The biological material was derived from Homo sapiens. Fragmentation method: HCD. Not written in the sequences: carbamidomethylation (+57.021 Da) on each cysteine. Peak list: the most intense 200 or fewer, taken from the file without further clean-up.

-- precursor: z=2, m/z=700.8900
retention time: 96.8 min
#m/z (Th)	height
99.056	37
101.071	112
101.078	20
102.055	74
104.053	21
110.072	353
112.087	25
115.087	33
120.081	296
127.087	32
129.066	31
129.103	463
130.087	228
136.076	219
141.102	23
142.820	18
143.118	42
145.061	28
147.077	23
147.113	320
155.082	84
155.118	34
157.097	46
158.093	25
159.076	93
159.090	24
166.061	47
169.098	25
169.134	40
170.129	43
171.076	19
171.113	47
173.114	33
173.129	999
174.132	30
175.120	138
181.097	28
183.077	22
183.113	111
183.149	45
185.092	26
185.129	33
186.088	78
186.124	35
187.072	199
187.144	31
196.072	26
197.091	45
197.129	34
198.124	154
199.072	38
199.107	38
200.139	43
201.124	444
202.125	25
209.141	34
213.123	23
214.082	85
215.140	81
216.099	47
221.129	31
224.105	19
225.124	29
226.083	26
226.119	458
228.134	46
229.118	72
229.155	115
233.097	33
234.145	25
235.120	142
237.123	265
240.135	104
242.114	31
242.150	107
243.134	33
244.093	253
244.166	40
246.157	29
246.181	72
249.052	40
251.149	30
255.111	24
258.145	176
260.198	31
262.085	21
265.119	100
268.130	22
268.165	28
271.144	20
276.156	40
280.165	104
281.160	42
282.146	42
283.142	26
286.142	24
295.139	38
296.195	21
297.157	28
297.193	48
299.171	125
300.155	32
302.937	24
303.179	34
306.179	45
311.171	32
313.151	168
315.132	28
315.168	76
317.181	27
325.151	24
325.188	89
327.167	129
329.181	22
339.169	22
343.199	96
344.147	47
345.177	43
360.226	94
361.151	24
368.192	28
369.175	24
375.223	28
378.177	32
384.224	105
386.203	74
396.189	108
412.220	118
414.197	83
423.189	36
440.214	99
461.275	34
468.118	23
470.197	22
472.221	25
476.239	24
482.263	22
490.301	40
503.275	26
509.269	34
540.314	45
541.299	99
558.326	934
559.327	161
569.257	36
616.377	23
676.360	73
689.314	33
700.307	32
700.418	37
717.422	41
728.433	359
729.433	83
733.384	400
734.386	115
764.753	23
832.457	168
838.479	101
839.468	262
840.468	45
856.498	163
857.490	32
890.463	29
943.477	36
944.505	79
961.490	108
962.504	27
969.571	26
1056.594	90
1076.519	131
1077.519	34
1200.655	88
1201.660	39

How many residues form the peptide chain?
14 residues in total.

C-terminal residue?
Residue: lysine (K).

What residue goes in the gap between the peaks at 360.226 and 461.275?
The distance between the peaks is 101.049, which fits the residue mass of threonine (T), 101.048.

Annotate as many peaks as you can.
y1 +K at 147.113 | y2 +V at 246.181 | y3 +N at 360.226 | y4 +T at 461.275 | y5 +P at 558.326 | y7 +GL at 728.433 | y8 +Q at 856.498 | y9 +I at 969.571 | y12 +GSS at 1200.655 | b2 +SL at 201.124 | b3 +G at 258.145 | b4 +S at 345.177 | y1-H2O at 129.103 | y1-NH3 at 130.087 | y2-NH3 at 229.155 | y3-NH3 at 343.199 | y5-H2O at 540.314 | y5-NH3 at 541.299 | y8-H2O at 838.479 | y8-NH3 at 839.468 | b2-H2O at 183.113 | b3-H2O at 240.135 | b4-H2O at 327.167 | b5-H2O at 414.197 | a2 at 173.129 | a4 at 317.181 | LG-CO internal at 143.118 | GS internal at 145.061 | QG-CO internal at 158.093 | LG internal at 171.113 | PT-H2O internal at 181.097 | QG internal at 186.088 | PT internal at 199.107 | TN internal at 216.099 | IQ internal at 242.150 | GLP internal at 268.165 | PTN-H2O internal at 295.139 | TNV-H2O internal at 297.157 | IQG internal at 299.171 | SIQ-H2O internal at 311.171 | PTN internal at 313.151 | TNV internal at 315.168 | SIQ internal at 329.181 | SIQG internal at 386.203 | PTNV internal at 412.220 | Imm-Q at 101.071 | a2+i at 174.132 | b2+i at 202.125 | y5+i at 559.327 | y7+i at 729.433 | y8-NH3+i at 840.468 | y12+i at 1201.660

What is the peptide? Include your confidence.
SLGSSIQGLPTNVK (confidence 99%)

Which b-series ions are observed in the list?
b2, b3 and b4.